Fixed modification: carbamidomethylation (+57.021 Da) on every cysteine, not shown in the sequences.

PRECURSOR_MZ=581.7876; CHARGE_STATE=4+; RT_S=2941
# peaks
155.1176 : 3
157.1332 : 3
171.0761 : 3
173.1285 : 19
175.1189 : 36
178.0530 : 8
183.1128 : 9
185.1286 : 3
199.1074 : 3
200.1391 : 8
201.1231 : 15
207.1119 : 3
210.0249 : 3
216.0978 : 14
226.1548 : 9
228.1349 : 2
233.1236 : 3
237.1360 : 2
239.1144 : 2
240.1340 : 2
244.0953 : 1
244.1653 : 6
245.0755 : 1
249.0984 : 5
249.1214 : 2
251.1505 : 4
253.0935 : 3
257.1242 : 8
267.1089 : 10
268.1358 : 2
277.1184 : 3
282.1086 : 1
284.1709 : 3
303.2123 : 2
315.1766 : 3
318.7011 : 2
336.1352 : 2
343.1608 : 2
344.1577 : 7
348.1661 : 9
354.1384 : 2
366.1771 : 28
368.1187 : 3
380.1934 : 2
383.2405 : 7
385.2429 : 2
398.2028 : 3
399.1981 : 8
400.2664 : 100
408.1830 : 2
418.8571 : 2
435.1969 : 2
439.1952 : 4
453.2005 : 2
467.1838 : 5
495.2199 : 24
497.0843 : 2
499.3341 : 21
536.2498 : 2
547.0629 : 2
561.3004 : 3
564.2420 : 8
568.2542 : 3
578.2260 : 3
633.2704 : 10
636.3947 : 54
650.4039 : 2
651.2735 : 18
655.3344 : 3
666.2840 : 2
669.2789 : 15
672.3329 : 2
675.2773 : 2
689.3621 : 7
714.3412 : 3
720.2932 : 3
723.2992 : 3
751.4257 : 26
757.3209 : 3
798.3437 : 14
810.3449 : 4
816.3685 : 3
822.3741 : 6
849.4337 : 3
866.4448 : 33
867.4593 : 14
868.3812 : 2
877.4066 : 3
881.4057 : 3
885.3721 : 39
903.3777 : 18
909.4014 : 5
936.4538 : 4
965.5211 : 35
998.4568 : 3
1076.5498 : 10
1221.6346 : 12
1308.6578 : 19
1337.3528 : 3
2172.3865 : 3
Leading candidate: DLHESGFSLSGSQIDDHVPKR
Probability correct: 0.90
Intensity explained: 49%
Bonds covered: 9 of 20
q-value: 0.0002
Precursor neutral mass: 2323.121 Da
Order not shown by the fragments: D1-H3, S5-I14
Fragment ions: y1 = 175.1189, a2 = 201.1231, internal SQ = 216.0978, internal PK = 226.1548, internal HV = 237.1360, internal HE-CO = 239.1144, internal HE-H2O = 249.0984, internal LH = 251.1505, internal DH = 253.0935, internal HE = 267.1089, y2 = 303.2123, y5++ = 318.7011, b3-H2O = 348.1661, internal HES = 354.1384, b3 = 366.1771, internal DDH = 368.1187, internal LHE = 380.1934, y3-NH3 = 383.2405, y3 = 400.2664, b4 = 495.2199, y4 = 499.3341, b5-H2O = 564.2420, y5 = 636.3947, y6 = 751.4257, y7 = 866.4448

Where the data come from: The study asks how the proteome of the anoxia-tolerant crucian carp responds to anoxia and reoxygenation. Brain, heart and liver from fish kept in normoxia, five days of anoxia, or five days of anoxia plus one day of reoxygenation (six fish per group) were analysed by label-free proteomics. The enzyme used for digestion was trypsin. Instrument = Q Exactive.